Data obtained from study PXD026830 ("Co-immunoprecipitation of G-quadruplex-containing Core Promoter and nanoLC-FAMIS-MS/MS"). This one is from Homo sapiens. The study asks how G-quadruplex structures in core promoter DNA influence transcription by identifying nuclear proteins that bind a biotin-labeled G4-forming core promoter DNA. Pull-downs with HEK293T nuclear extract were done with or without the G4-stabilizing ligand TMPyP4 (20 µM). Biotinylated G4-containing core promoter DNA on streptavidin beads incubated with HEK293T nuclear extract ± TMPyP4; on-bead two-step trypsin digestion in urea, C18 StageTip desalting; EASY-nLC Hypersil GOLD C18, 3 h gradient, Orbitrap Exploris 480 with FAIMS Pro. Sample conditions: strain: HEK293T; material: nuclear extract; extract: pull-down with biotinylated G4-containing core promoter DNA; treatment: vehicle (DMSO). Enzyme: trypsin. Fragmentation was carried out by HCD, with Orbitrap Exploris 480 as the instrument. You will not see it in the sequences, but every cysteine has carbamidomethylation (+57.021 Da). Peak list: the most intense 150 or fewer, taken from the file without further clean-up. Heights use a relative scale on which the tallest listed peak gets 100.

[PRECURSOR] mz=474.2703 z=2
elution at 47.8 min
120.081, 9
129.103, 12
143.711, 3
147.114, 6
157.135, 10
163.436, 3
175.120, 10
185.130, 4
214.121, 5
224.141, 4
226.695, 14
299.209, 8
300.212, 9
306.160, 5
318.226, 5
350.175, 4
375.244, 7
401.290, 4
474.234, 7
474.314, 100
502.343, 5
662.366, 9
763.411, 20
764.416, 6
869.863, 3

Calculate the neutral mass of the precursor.
946.526 Da, calculated as (m/z − 1.00728) × 2.

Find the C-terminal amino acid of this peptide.
R, arginine.

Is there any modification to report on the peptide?
No, nothing to report.

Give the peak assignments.
y1 +R at 175.120 | y3 +LL at 401.290 | y4 +T at 502.343 | y5 +C at 662.366 | y6 +T at 763.411 | b2 +AL at 185.130 | a2 at 157.135 | y6 iso1 at 764.416

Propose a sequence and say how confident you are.
ALTCTLLR
Estimated confidence: 99%

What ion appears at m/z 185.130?
m/z: 185.130 | Ion: b2 | Description: the first 2 residues (AL), charge 1+

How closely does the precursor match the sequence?
Computed m/z 474.2708, giving -1.0 ppm error.

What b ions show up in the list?
b2.

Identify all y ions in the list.
y1, y3, y4, y5 and y6.